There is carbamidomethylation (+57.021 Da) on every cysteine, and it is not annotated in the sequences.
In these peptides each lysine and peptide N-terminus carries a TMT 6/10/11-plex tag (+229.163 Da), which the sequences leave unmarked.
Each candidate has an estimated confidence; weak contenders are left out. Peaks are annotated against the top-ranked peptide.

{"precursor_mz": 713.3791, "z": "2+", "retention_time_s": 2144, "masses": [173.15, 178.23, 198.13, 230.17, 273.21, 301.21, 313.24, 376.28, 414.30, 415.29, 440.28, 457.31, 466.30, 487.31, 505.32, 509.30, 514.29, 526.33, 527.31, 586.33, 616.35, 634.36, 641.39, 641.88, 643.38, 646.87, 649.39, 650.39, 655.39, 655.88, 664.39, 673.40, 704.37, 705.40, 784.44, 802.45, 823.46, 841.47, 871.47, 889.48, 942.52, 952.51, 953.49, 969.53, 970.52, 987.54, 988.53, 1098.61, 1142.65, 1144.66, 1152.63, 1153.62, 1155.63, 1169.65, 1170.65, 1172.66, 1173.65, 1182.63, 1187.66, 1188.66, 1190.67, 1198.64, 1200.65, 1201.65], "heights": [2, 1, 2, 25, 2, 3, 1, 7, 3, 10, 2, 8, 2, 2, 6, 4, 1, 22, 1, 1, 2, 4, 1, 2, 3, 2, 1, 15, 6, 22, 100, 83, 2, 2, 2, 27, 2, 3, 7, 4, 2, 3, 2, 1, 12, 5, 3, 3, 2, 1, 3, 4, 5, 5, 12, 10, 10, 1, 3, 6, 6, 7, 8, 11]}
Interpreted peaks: 376.28 (y1), 505.32 (y2), 634.36 (y3), 705.40 (y4), 802.45 (y5), 301.21 (b1), 457.31 (b2), 487.31 (y2-H2O), 616.35 (y3-H2O), 784.44 (y5-H2O), 871.47 (y6-H3PO4), 514.29 (y7-H3PO4^2+), 440.28 (b2-NH3), 526.33 (b3-H3PO4), 823.46 (b6-H3PO4), 952.51 (b7-H3PO4), 273.21 (a1), 664.39 (precursor-H3PO4^2+), 704.37 (precursor-H2O^2+), 230.17 (cleaved tag)
Candidates: {"ARS[+79.9663]PAEEK": "99%"}
Modifications: phosphorylation on S3; Elemental formula: C52[13C]8H103N14[15N]2O21P; Calculated mass: 1424.7430 Da; Precursor error: +0.4 ppm; Intensity explained: 44%; Backbone bonds with an ion: 7 of 7; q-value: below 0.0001; Precursor neutral mass: 1424.744 Da

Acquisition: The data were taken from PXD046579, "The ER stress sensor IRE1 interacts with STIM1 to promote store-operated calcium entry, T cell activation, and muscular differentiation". Organism: Mus musculus. Sample conditions: strain: mouse embryonic fibroblasts; material: cells; medium: 25 mM glucose medium; extract: Fe-NTA phosphopeptide enrichment; mixed genotypes: IRE1 knockout and IRE1 knockout with IRE1-HA re-expression. Enzyme used for proteolysis: trypsin. The fragmentation method was HCD, and the measurements were made on Orbitrap Fusion Lumos.